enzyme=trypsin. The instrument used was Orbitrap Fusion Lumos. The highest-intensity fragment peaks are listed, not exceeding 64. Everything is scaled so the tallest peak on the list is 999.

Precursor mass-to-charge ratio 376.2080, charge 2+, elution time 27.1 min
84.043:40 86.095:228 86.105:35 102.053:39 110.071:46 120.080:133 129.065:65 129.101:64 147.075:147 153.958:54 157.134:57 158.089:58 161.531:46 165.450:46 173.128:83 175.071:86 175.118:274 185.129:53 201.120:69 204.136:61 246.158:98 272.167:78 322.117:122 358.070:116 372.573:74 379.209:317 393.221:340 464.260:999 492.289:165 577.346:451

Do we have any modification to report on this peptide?
No, none.

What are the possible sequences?
SSLAFAR, near certain, 98%

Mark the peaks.
m/z 86.095: immonium L/I
m/z 120.080: immonium F
m/z 147.075: a2
m/z 157.134: int LA-CO
m/z 175.071: b2
m/z 175.118: y1
m/z 185.129: int LA
m/z 246.158: y2
m/z 393.221: y3
m/z 464.260: y4
m/z 577.346: y5

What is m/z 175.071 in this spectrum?
Assignment for m/z 175.071: b2, i.e. the first 2 residues (SS), charge 1+.

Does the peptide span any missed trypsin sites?
None present.

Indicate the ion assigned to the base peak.
Peak m/z 464.260 -> y4: the last 4 residues (AFAR), charge 1+.

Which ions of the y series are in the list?
y1, y2, y3, y4 and y5.